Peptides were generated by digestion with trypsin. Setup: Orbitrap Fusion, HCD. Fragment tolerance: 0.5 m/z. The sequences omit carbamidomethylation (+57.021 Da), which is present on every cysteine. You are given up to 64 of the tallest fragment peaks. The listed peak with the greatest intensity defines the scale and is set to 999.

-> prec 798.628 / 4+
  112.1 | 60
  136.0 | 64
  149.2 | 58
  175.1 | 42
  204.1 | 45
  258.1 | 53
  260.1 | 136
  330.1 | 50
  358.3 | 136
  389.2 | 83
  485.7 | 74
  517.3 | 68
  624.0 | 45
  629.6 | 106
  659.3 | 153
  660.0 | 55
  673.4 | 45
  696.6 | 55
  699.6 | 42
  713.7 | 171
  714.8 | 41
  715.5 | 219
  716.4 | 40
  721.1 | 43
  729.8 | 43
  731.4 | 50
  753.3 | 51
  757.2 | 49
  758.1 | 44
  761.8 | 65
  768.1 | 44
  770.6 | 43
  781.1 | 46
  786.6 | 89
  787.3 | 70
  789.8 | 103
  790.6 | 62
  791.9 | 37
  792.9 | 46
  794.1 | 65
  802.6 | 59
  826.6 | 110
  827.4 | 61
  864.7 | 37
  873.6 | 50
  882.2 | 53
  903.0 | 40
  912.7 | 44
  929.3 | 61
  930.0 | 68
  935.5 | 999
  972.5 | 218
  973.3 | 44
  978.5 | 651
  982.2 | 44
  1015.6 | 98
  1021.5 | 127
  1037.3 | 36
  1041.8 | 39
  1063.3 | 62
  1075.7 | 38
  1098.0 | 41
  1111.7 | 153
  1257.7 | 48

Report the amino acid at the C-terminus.
R, that is, arginine.

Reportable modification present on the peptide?
No, there is none to report.

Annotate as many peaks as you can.
175.1 → y(1) +R
786.6 → y(8)
873.6 → y(9) +S
1041.8 → y(11) +AP
792.9 → y(16)²⁺
935.5 → y(27)³⁺
978.5 → y(28)³⁺ +E
260.1 → b(2) +MQ
389.2 → b(3) +E
1111.7 → b(20)²⁺
972.5 → y(28)-H2O³⁺
358.3 → y(7)²⁺ or b(6)²⁺
715.5 → y(7) or b(6)
826.6 → b(23)³⁺ or y(24)³⁺

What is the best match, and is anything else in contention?
MQEPNDAHGAFRPRPSDDEAPSAPTSIAAR, firm, 99%

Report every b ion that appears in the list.
b2, b3 and b20.

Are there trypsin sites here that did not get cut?
None present.

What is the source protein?
DNA 3'-5' helicase (KEC54_01365, A0AAX3WIN6), residues 2 to 31 (shared; other genes: 1).

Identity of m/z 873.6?
Identity of m/z 873.6: y(9) - the last 9 residues (SAPTSIAAR), charge 1+.